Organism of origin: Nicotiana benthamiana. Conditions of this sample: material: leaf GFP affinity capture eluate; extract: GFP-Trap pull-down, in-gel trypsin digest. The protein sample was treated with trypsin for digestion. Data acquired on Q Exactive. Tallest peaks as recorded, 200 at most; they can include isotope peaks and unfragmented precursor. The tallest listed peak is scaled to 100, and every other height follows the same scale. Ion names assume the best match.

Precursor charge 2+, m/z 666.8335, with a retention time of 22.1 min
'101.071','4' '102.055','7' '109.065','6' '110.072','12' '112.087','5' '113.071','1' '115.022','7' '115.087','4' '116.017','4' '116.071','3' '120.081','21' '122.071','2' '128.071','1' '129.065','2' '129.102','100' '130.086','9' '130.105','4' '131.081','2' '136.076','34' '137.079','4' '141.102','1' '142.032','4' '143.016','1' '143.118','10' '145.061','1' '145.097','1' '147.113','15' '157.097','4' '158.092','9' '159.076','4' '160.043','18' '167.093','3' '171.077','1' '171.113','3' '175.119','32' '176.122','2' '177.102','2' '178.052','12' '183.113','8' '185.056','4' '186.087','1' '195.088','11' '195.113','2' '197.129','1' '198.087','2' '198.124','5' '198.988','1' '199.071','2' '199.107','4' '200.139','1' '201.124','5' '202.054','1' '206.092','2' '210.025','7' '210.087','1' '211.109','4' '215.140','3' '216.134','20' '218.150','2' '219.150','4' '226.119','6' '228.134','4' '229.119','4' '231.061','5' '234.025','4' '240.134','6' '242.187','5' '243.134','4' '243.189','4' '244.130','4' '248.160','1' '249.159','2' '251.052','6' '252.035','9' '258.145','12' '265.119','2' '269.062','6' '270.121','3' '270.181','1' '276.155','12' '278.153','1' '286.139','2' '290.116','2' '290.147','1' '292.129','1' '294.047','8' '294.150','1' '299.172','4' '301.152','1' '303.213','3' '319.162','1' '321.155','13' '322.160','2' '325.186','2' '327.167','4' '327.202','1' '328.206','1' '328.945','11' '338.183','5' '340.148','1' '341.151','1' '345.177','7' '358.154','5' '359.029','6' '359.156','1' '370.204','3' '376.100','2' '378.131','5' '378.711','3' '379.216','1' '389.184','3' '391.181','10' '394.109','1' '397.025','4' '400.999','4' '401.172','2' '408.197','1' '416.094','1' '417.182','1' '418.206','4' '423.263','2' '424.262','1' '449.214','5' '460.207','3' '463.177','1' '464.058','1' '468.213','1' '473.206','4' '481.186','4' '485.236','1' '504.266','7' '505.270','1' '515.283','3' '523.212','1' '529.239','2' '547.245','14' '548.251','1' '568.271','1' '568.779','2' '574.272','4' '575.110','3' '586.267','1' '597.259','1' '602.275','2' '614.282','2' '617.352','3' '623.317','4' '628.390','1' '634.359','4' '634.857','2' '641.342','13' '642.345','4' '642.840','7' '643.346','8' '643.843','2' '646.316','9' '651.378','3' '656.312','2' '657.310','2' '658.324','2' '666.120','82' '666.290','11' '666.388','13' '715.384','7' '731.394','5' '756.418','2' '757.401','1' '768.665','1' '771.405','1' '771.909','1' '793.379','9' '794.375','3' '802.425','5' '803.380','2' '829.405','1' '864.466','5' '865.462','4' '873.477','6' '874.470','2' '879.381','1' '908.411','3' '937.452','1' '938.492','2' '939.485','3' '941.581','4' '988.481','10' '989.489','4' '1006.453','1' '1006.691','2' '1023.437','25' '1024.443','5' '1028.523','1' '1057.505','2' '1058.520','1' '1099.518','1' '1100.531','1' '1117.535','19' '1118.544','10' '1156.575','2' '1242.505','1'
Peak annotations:
  147.113 y1 +K
  276.155 y2 +E
  391.181 y3 +D
  504.266 y4 +I
  617.352 y5 +L
  731.394 y6 +N
  802.425 y7 +A
  873.477 y8 +A
  1117.535 y10 +ED
  623.317 y11^2 +K
  216.134 b2 +SK
  345.177 b3 +E
  460.207 b4 +D
  602.275 b6 +AA
  829.405 b8 +NL
  1057.505 b10 +ID
  129.102 y1-18
  130.086 y1-17
  258.145 y2-18
  1099.518 y10-18
  198.124 b2-18
  199.107 b2-17
  327.167 b3-18
  658.324 precursor-17^2
  299.172 int. ANL
  102.055 imm(E)
  130.105 y1-18+i
  505.270 y4+i
  1118.544 y10+i
Leading candidate: SKEDAANLIDEK
Est. probability: 99%
PTMs: none; Molecular formula: C55H93N15O23; Monoisotopic mass: 1331.6569 Da; Precursor error: -3.3 ppm; Backbone bonds with an ion: 11 of 11; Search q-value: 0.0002; Neutral mass: 1331.652 Da; Residues whose order the peaks leave open: none